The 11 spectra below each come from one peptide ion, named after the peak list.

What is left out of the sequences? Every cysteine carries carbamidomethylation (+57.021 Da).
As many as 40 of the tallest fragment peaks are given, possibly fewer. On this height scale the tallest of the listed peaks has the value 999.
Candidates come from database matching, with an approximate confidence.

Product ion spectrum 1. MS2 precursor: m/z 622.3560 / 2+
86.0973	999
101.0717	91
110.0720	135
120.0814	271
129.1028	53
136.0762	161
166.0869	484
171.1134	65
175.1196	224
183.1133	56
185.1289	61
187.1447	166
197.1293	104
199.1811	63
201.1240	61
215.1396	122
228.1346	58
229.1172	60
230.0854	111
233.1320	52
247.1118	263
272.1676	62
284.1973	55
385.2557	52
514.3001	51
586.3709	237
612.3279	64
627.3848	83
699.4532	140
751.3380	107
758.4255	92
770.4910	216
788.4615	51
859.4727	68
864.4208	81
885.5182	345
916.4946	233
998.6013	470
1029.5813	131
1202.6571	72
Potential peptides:
1. LTLGTMIELPR [very high]
Formula: C55H98N14O16S
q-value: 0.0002
Protein's organism: Streptomyces rimosus
Residues whose order the peaks leave open: L1-T2, G4-T5, L9-P10
Interpreted peaks:
86.0973 → imm(L/I)
916.4946 → y8
175.1196 → y1
187.1447 → a2
1029.5813 → y9
215.1396 → b2
197.1293 → b2-H2O
758.4255 → y6
627.3848 → y5
385.2557 → y3
514.3001 → y4

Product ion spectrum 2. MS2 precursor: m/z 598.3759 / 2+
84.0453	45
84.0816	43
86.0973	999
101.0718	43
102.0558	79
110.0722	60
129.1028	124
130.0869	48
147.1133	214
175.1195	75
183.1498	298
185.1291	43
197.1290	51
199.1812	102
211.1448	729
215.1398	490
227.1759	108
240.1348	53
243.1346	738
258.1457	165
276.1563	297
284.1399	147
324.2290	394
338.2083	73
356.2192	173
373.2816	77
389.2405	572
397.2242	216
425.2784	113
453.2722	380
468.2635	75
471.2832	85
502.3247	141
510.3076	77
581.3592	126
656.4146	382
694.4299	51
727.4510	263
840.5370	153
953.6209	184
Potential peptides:
1. LELLAPWLLK [very high]
Formula: C60H98N12O13
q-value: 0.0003
Protein's organism: Streptomyces rimosus
Residues whose order the peaks leave open: L1-E2, P6-W7
Interpreted peaks:
86.0973 → imm(L/I)
243.1346 → b2
215.1398 → a2
656.4146 → y5
727.4510 → y6
397.2242 → internal PWL
147.1133 → y1
953.6209 → y8
356.2192 → b3
840.5370 → y7
284.1399 → internal PW
129.1028 → y1-H2O
227.1759 → internal LL
199.1812 → internal LL-CO
102.0558 → imm(E)
373.2816 → y3
510.3076 → internal PWLL
468.2635 → internal LAPW
338.2083 → b3-H2O
130.0869 → y1-NH3
84.0453 → imm(E-H2O)
84.0816 → imm(K-NH3)
185.1291 → internal LA

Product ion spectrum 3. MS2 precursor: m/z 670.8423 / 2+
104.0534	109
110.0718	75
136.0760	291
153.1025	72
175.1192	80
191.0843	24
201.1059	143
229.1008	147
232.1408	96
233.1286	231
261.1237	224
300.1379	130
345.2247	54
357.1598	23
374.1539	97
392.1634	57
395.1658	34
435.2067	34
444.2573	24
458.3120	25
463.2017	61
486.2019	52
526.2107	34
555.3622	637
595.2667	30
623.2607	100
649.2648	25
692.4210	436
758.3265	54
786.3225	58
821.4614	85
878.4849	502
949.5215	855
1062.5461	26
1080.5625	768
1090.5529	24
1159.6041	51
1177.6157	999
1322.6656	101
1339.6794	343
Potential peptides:
1. YPMAGEHPLLGR [very high]
Formula: C60H93N17O16S
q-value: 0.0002
Protein's organism: Streptomyces rimosus
Residues whose order the peaks leave open: none
Interpreted peaks:
1177.6157 → y11
949.5215 → y9
1080.5625 → y10
555.3622 → y5
878.4849 → y8
692.4210 → y6
136.0760 → imm(Y)
233.1286 → a2
261.1237 → b2
229.1008 → internal PM
201.1059 → internal PM-CO
300.1379 → internal PMA
104.0534 → imm(M)
623.2607 → internal PMAGEH
374.1539 → b3-H2O
232.1408 → y2
821.4614 → y7
175.1192 → y1
110.0718 → imm(H)
463.2017 → b4
786.3225 → b7
392.1634 → b3
345.2247 → y3
758.3265 → a7
486.2019 → internal PMAGE
1159.6041 → y11-H2O
395.1658 → internal AGEH
435.2067 → a4
1062.5461 → y10-H2O
458.3120 → y4
649.2648 → b6
357.1598 → internal PMAG

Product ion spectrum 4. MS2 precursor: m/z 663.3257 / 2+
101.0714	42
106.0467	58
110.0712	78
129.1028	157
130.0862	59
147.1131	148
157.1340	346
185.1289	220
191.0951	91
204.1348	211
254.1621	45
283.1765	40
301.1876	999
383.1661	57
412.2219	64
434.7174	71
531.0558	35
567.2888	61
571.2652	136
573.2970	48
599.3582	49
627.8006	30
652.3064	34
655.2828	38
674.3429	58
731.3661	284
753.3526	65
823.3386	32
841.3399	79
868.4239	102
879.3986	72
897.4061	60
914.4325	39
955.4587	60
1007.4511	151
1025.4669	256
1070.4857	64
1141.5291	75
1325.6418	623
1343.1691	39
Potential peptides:
1. ALADSHGTGSQPGK [very high]
Formula: C54H88N18O21
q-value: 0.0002
Protein's organism: Streptomyces rimosus
Residues whose order the peaks leave open: G9-S10
Interpreted peaks:
301.1876 → y3
1325.6418 → precursor
157.1340 → a2
731.3661 → y8
1025.4669 → b11
185.1289 → b2
204.1348 → y2
129.1028 → y1-H2O
1007.4511 → b11-H2O
147.1131 → y1
571.2652 → y12^2
868.4239 → y9
110.0712 → imm(H)
1141.5291 → y12
879.3986 → b10-H2O
434.7174 → y9^2
753.3526 → b8
1070.4857 → y11
412.2219 → y4-NH3
955.4587 → y10
897.4061 → b10
130.0862 → y1-NH3
674.3429 → y7
383.1661 → internal SHGT
573.2970 → y6
101.0714 → imm(Q)
283.1765 → y3-H2O
652.3064 → b7
627.8006 → y13^2

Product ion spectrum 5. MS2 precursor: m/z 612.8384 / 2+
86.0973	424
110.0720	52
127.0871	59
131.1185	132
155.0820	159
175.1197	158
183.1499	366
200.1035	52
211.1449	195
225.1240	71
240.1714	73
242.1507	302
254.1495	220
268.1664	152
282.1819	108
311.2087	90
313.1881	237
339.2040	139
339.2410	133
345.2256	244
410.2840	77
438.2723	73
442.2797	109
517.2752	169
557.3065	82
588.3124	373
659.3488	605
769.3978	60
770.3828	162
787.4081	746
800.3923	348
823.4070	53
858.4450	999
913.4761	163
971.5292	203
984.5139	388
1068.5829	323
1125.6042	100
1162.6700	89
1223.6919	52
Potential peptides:
1. VGPLAQAAGDAVR [very high]
Formula: C52H89N17O17
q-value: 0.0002
Protein's organism: Streptomyces rimosus
Residues whose order the peaks leave open: G9-D10, A11-V12
Interpreted peaks:
858.4450 → y9
787.4081 → y8
659.3488 → y7
86.0973 → imm(L/I)
588.3124 → y6
183.1499 → internal PL-CO
1068.5829 → y11
345.2256 → y3
313.1881 → internal LAQ
254.1495 → b3
971.5292 → y10
211.1449 → internal PL
517.2752 → y5
770.3828 → y8-NH3
155.0820 → internal GP
175.1197 → y1
268.1664 → internal GPL
339.2040 → internal GPLA
282.1819 → internal PLA
1125.6042 → y12
438.2723 → b5
769.3978 → y8-H2O
127.0871 → internal GP-CO
200.1035 → internal AQ

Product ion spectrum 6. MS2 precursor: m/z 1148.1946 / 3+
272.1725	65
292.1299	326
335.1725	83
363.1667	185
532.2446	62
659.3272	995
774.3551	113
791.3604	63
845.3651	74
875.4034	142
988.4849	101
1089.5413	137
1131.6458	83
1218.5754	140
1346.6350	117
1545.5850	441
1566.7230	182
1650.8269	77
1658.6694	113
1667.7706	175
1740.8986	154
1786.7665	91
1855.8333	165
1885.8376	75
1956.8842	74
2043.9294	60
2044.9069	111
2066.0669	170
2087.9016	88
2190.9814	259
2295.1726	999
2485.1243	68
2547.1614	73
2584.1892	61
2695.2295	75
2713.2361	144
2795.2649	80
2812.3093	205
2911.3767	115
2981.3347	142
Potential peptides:
1. AYGAVGETFGEAVFSTGMTGYQETLTDPSYHR [very high]
Formula: C152H220N38O52S
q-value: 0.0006
Protein's organism: Streptomyces rimosus
Residues whose order the peaks leave open: A1-G3, G6-E7, T8-F9, G10-V13, G17-M18, G20-Y21, P28-R32
Interpreted peaks:
659.3272 → y5
292.1299 → b3
2190.9814 → y19
363.1667 → b4
1566.7230 → y13
1667.7706 → y14
1855.8333 → y16
875.4034 → y7
2981.3347 → y27
1218.5754 → y10
1089.5413 → y9
1346.6350 → y11
774.3551 → y6
988.4849 → y8
335.1725 → a4
2795.2649 → y25
1956.8842 → y17
2547.1614 → y23
2043.9294 → y18

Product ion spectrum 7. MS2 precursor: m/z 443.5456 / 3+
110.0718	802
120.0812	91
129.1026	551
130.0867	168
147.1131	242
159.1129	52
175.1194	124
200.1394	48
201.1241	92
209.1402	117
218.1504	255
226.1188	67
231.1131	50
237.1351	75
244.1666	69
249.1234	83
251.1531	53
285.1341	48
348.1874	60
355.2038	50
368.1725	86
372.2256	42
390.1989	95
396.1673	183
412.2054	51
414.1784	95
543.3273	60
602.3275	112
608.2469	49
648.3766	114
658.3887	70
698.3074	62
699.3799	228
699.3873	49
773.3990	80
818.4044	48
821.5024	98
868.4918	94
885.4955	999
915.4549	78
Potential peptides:
1. EFHPDANKGDAK [high]
Formula: C57H85N17O20
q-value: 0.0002
Protein's organism: Streptomyces rimosus
Residues whose order the peaks leave open: E1-H3, D5-K8, G9-D10
Interpreted peaks:
110.0718 → imm(H)
129.1026 → y1-H2O
218.1504 → y2
147.1131 → y1
396.1673 → b3-H2O
130.0867 → y1-NH3
390.1989 → y4
414.1784 → b3
201.1241 → y2-NH3
120.0812 → imm(F)
249.1234 → a2
915.4549 → y9
608.2469 → b5-H2O
200.1394 → y2-H2O
818.4044 → y8

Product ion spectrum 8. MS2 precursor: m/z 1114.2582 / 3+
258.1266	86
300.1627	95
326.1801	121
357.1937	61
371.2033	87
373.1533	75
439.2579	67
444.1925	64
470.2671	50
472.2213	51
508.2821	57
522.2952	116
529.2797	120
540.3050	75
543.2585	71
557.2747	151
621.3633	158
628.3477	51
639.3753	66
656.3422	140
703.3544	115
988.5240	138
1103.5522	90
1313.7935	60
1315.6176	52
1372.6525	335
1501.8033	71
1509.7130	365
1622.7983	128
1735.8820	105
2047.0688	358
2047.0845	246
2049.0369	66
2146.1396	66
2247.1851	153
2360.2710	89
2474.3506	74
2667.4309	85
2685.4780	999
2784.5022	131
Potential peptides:
1. LADAWVPDLLTVPTLLIHGPDDTLAPWSASR [high]
Formula: C154H238N38O45
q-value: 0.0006
Protein's organism: Streptomyces rimosus
Residues whose order the peaks leave open: L1-W5, P7-L9, P13-L15, G19-D21, T23-A25, P26-R31
Interpreted peaks:
1509.7130 → y14
2047.0688 → y19
1372.6525 → y13
2247.1851 → y21
557.2747 → b5
656.3422 → b6
988.5240 → y9
2784.5022 → y26
1622.7983 → y15
529.2797 → a5
703.3544 → y6
1735.8820 → y16
1103.5522 → y10
2360.2710 → y22
258.1266 → internal AW
2667.4309 → y25-H2O
373.1533 → internal DAW
540.3050 → internal PDLLT
439.2579 → internal PDLL
2146.1396 → y20
639.3753 → internal PDLLTV
444.1925 → internal ADAW
357.1937 → internal AWV
472.2213 → internal DAWV
628.3477 → a6

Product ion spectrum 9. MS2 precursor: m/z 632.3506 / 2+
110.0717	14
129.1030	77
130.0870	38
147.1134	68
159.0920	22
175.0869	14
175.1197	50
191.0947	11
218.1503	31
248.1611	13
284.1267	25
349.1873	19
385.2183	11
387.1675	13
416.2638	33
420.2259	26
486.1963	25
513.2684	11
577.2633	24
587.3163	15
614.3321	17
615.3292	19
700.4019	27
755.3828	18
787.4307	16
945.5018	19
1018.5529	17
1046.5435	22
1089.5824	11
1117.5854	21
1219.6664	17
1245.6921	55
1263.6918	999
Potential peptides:
1. TRSELLSTGTAK [high]
Formula: C52H94N16O20
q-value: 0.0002
Protein's organism: Streptomyces rimosus
Residues whose order the peaks leave open: T1-L5, T8-G9
Interpreted peaks:
1263.6918 → precursor
129.1030 → y1-H2O
147.1134 → y1
130.0870 → y1-NH3
218.1503 → y2
700.4019 → b6
1046.5435 → b10
1117.5854 → b11
945.5018 → b9
1018.5529 → a10
787.4307 → b7
587.3163 → b5
385.2183 → b7-H2O^2

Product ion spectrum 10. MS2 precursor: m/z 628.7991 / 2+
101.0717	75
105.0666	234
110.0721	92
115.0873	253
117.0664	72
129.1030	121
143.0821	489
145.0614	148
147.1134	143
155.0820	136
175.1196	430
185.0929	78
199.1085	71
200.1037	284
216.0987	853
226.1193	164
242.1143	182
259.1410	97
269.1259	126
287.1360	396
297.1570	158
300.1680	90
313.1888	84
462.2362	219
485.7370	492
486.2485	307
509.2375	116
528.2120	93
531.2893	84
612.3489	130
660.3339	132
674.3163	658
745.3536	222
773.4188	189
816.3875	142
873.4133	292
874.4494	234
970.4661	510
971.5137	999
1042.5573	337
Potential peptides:
1. AAGSPGAAPDWEK [very high]
Formula: C55H81N15O19
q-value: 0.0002
Protein's organism: Streptomyces rimosus
Residues whose order the peaks leave open: P9-D10, W11-E12
Interpreted peaks:
216.0987 → internal AGS
674.3163 → y5
970.4661 → y9
485.7370 → y9^2
143.0821 → b2
287.1360 → b4
873.4133 → y8
200.1037 → b3
115.0873 → a2
745.3536 → y6
462.2362 → y3
242.1143 → internal GSP
226.1193 → internal PGA
297.1570 → internal PGAA
145.0614 → internal GS
147.1134 → y1
816.3875 → y7
155.0820 → internal PG
269.1259 → b4-H2O
129.1030 → y1-H2O
509.2375 → internal PGAAPD
259.1410 → a4
528.2120 → internal PDWE
185.0929 → internal SP
117.0664 → internal GS-CO

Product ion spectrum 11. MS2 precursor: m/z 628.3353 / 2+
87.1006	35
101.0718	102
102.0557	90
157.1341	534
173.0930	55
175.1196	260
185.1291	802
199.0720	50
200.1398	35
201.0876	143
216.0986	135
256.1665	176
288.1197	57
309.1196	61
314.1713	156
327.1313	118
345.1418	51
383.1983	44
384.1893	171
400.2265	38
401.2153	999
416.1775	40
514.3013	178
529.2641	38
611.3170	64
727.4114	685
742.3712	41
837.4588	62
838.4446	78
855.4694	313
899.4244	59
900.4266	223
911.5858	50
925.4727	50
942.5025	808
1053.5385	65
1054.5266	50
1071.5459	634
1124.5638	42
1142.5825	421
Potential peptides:
1. IAESQVNIPER [very high]
Formula: C53H90N16O19
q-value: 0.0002
Protein's organism: Streptomyces rimosus
Residues whose order the peaks leave open: S4-Q5, V6-N7, P9-E10
Interpreted peaks:
401.2153 → y3
942.5025 → y8
185.1291 → b2
727.4114 → y6
1071.5459 → y9
157.1341 → a2
1142.5825 → y10
175.1196 → y1
514.3013 → y4
384.1893 → y3-NH3
314.1713 → b3
201.0876 → internal AE
216.0986 → internal SQ
327.1313 → internal ESQ-H2O
101.0718 → imm(Q)
102.0557 → imm(E)
1053.5385 → y9-H2O
611.3170 → y5-NH3
288.1197 → internal AES
173.0930 → internal AE-CO
345.1418 → internal ESQ
925.4727 → y8-NH3
1054.5266 → y9-NH3
1124.5638 → y10-H2O
742.3712 → b7
416.1775 → internal AESQ
529.2641 → b5

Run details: Biological source: Streptomyces rimosus subsp. rimosus. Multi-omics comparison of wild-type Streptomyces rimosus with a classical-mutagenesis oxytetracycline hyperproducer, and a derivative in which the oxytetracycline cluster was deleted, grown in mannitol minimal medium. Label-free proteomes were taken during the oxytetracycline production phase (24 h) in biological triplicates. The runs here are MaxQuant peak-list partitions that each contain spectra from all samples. Peptides were produced with trypsin as the protease. Data were collected on Q Exactive HF. Fragment m/z values are singly charged equivalents where a charge could be assigned, and as recorded otherwise.